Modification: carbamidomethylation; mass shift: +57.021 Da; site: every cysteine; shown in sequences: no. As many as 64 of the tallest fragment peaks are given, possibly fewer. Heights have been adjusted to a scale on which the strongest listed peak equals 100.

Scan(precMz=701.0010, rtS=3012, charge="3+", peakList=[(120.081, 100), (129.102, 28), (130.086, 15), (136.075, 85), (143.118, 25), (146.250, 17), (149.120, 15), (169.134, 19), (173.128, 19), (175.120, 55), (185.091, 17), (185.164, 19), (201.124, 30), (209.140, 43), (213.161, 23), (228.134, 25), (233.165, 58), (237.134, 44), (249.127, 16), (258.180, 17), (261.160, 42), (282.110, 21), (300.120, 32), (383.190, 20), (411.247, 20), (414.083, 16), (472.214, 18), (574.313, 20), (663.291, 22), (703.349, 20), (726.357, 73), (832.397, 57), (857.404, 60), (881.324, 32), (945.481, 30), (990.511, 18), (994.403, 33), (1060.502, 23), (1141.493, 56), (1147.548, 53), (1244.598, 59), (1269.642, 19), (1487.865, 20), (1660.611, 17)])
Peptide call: HVINFDMPSDIEEYVHR, probability 0.99
Modifications: none; Molecular formula: C93H137N25O29S; Error: +3.7 ppm; Matched intensity: 61%; Measured neutral mass: 2099.981 Da
Annotated peaks: 120.081 = Imm-F, 136.075 = Imm-Y, 726.357 = b6, 857.404 = b7, 1244.598 = y10, 832.397 = y6, 175.120 = y1, 1147.548 = y9, 237.134 = b2, 209.140 = a2, 300.120 = int(PSD), 945.481 = y7, 228.134 = int(IN), 1060.502 = y8, 213.161 = int(VI), 282.110 = int(PSD-H2O), 411.247 = y3, 703.349 = y5, 574.313 = y4, 185.164 = int(VI-CO), 185.091 = int(PS)

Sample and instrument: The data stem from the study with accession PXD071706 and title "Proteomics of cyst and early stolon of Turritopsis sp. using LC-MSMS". Sample conditions: organism: Turritopsis sp; material: cyst; treatment: mechanical injury. Digested with trypsin. MS/MS on LTQ Orbitrap, fragmentation by HCD.